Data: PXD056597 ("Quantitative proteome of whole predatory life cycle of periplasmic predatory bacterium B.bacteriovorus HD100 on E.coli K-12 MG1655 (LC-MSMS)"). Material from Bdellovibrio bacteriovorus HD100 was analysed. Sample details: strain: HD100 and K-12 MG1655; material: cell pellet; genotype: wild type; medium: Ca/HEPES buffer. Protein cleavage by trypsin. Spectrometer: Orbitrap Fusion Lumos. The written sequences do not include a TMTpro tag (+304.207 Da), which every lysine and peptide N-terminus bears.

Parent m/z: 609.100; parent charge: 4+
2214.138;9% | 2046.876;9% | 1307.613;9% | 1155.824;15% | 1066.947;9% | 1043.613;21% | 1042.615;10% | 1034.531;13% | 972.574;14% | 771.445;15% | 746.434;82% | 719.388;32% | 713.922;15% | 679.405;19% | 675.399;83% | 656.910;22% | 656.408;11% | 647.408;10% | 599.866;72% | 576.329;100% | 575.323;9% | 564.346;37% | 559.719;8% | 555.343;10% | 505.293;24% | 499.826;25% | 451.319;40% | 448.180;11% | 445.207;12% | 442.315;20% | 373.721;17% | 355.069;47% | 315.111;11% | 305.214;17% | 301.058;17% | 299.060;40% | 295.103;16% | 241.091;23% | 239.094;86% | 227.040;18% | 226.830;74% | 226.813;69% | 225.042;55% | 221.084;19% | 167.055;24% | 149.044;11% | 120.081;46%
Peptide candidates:
1. EAAVAFNDLAEDKK, probability 99%
PTMs: only the fixed ones
Formula: C90[13C]21H180N20[15N]6O33
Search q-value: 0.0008
Source protein: Adventurous gliding motility protein U (Bd0417, Q6MQP3)
Position in protein: 483-496
Protein's organism: Bdellovibrio bacteriovorus
Precursor neutral mass: 2432.371 Da
Fragment matches: 451.319 -> y1, 442.315 -> y2++, 499.826 -> y3++, 564.346 -> y4++, 599.866 -> y5++, 656.408 -> y6++, 713.922 -> y7++, 505.293 -> b2, 576.329 -> b3, 675.399 -> b4, 746.434 -> b5, 555.343 -> y4-H2O++, 647.408 -> y6-H2O++, 448.180 -> int AFND, 120.081 -> F immonium, 305.214 -> cleaved tag